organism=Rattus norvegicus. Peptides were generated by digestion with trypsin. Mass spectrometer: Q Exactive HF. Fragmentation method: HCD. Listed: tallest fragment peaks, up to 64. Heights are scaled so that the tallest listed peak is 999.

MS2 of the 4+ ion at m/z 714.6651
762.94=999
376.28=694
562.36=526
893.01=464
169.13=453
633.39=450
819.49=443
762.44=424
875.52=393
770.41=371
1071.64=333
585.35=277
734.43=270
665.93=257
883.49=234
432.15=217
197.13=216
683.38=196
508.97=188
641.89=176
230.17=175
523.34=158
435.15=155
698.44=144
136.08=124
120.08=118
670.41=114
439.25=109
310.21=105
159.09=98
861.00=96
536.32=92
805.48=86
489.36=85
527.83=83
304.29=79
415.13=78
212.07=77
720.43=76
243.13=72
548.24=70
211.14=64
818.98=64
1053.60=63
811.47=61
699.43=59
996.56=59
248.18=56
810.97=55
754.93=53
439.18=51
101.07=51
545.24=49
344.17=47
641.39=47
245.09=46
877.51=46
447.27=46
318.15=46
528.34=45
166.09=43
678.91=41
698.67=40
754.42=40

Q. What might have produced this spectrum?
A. (tmt)-AK(tmt)PALDDLGQGLM(ox)PVLEAWK(tmt), probability 99%

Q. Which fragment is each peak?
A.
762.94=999 [b11^2]
376.28=694 [y1]
562.36=526 [y2]
893.01=464 [b13^2]
169.13=453 [internal PV-CO]
633.39=450 [y3]
819.49=443 [b12^2]
762.44=424 [y4]
875.52=393 [y5]
770.41=371 [none]
1071.64=333 [y7]
585.35=277 [b7^2]
734.43=270 [b10^2]
665.93=257 [none]
883.49=234 [none]
432.15=217 [none]
197.13=216 [internal PV]
683.38=196 [none]
508.97=188 [none]
641.89=176 [b8^2]
230.17=175 [intact tag]
523.34=158 [none]
435.15=155 [none]
698.44=144 [none]
136.08=124 [none]
120.08=118 [none]
670.41=114 [b9^2]
439.25=109 [internal PVLE]
310.21=105 [internal PVL]
159.09=98 [imm(W)]
861.00=96 [none]
536.32=92 [y7^2]
805.48=86 [none]
489.36=85 [none]
527.83=83 [b6^2]
304.29=79 [none]
415.13=78 [none]
212.07=77 [none]
720.43=76 [none]
243.13=72 [internal LE]
548.24=70 [none]
211.14=64 [none]
818.98=64 [none]
1053.60=63 [none]
811.47=61 [b12-NH3^2+i]
699.43=59 [none]
996.56=59 [none]
248.18=56 [none]
810.97=55 [b12-NH3^2]
754.93=53 [b11-NH3^2+i]
439.18=51 [none]
101.07=51 [imm(Q)]
545.24=49 [none]
344.17=47 [internal M(ox)PV]
641.39=47 [none]
245.09=46 [internal M(ox)P]
877.51=46 [none]
447.27=46 [none]
318.15=46 [internal GLM(ox)]
528.34=45 [none]
166.09=43 [none]
678.91=41 [none]
698.67=40 [precursor-CH4SO^4]
754.42=40 [b11-NH3^2]

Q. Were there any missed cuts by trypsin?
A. No missed cleavages.

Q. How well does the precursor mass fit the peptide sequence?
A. The calculated m/z comes out at 714.6632, for an error of +2.7 ppm.

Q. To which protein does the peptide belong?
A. Apolipoprotein A-I (Apoa1, P04639), residues 224 to 243.